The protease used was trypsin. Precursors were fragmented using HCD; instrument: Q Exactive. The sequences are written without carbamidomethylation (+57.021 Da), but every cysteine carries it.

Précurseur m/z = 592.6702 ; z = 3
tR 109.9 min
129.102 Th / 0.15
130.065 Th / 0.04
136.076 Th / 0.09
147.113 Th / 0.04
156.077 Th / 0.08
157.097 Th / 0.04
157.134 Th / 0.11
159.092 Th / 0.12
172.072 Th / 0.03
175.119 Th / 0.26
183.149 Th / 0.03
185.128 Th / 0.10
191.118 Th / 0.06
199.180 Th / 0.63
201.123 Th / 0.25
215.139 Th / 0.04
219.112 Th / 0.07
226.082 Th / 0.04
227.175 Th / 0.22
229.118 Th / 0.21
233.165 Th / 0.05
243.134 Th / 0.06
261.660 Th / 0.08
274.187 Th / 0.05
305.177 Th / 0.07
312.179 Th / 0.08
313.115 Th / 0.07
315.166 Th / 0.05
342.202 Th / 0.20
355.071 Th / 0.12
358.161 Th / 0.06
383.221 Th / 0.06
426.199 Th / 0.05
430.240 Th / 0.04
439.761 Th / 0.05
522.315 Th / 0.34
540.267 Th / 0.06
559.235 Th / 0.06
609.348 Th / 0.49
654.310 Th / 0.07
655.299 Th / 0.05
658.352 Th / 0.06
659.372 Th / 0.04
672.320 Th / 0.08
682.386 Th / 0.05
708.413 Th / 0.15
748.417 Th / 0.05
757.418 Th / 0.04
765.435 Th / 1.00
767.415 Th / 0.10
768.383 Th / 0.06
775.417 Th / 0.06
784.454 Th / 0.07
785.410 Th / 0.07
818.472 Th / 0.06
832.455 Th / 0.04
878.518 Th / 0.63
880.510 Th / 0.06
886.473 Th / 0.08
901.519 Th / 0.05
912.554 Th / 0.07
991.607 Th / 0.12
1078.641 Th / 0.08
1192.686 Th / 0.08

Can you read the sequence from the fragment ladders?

With m/z 592.6702 and charge 3+, the precursor has a neutral mass of 1774.989 Da.

y series, reading in from the C-terminus, initial value water plus a proton (19.018):
y1 175.119: +156.101 = R
y2 312.179: +137.060 = H
y4 522.315: +210.136 = a gap consistent with L/I + P
y5 609.348: +87.033 = S
y6 708.413: +99.065 = V
y7 765.435: +57.022 = G
y8 878.518: +113.083 = L/I
y9 991.607: +113.089 = L/I
y10 1078.641: +87.034 = S
y11 1192.686: +114.045 = N
Last y ion to MH+: 583.31 = a gap that this step does not resolve

The b-ion series, read from the N-terminus, with a start of 1.007 (one proton):
b2 227.175: +226.168 = perhaps L/I + L/I
b3 342.202: +115.027 = D
b? 785.410: +443.208 = a gap that this step does not resolve

Between the cleavages of b 342.202 and y 1192.686, by the precursor mass: 242.12 = a gap consistent with E + L/I, or N + Q

From these steps alone: [gap 226.168]D[gap 242.12]NSLLGVS[gap 210.136]HR. L = Leu or Ile.

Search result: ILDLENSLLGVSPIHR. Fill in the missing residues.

226.168 = IL (calculated 226.168)
242.12 = LE (calculated 242.127)
210.136 = PI (calculated 210.137)
Its calculated mass is 1774.994 Da, and the precursor gives 1774.989.

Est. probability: 99%
Marked peaks:
129.102	internal-GV-CO
157.097	internal-GV
175.119	y1
199.180	a2
201.123	internal-SL
215.139	internal-LE-CO
227.175	b2
229.118	internal-LD
243.134	internal-LE
261.660	y4(2+)
305.177	y5(2+)
312.179	y2
315.166	internal-NSL
342.202	b3
358.161	internal-DLE
383.221	y7(2+)
439.761	y8(2+)
522.315	y4
609.348	y5
708.413	y6
748.417	y7-NH3
765.435	y7
768.383	b7-NH3
775.417	y14(2+)
785.410	b7
878.518	y8
991.607	y9
1078.641	y10
1192.686	y11